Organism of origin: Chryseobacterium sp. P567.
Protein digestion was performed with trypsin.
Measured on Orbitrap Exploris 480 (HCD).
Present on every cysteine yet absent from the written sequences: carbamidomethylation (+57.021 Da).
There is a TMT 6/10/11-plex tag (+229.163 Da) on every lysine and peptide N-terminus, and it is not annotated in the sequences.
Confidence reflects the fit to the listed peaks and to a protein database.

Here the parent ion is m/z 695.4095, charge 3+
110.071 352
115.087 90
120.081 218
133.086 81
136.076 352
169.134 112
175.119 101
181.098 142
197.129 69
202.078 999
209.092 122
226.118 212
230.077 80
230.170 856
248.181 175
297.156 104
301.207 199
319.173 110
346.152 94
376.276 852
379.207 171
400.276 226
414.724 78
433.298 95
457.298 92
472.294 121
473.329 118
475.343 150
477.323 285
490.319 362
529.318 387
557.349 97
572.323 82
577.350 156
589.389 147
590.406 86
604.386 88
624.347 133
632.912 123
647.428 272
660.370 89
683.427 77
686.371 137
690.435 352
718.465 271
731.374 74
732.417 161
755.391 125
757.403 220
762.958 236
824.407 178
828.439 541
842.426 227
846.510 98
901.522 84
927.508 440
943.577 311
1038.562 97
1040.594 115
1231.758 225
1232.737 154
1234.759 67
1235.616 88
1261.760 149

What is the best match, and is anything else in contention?
NLDNAAVITPQAGITK (prob. 99%)

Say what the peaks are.
intact tag (230.170), y1 (376.276), b6 (828.439), b7 (927.508), y7 (943.577), y2 (477.323), y4 (647.428), y5 (718.465), b5 (757.403), b4 (686.371), y7²⁺ (472.294), b8 (1040.594), PQA internal (297.156), b2 (457.298), y3 (590.406), b3 (572.323)

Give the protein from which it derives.
Gliding motility-associated C-terminal domain-containing protein (EU348_17505, A0A411DRC3, Chryseobacterium indologenes), residues 395 to 410.